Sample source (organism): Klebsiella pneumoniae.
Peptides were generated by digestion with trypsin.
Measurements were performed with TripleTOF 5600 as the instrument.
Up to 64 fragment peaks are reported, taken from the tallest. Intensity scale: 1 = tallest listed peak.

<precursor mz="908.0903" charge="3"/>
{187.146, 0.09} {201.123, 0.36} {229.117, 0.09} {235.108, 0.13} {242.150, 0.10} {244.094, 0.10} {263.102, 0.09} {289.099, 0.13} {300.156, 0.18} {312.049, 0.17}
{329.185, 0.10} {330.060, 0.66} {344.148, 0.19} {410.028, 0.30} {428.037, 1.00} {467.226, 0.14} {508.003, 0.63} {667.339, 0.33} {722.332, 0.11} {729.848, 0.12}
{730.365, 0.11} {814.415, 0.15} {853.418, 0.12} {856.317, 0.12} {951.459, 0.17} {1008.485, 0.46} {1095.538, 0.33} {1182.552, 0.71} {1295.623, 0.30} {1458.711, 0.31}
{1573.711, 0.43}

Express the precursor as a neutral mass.
Using (m/z − 1.00728) × 3, the mass is 2721.249 Da.

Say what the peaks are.
201.12 [int(SL)], 229.12 [int(LD)], 235.11 [int(FS)], 263.10 [int(DF)], 300.16 [b3], 467.23 [y3], 667.34 [y5], 729.85 [y12^2+], 814.42 [y6], 951.46 [y7], 1008.49 [y8], 1095.54 [y9], 1182.55 [y10], 1295.62 [y11], 1458.71 [y12], 1573.71 [y13]

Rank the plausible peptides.
ALDDFC(cam)QSLVDYLSSGHFSIYER, 0.99

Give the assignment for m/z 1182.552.
m/z 1182.552 is assigned as y10, that is, the last 10 residues (SSGHFSIYER), charge 1+.

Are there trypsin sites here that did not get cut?
No site was missed.

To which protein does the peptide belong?
Regulator of sigma D (rsd, A0A7X1HT25), residues 53 to 75 (other genes whose proteins hold it: 1).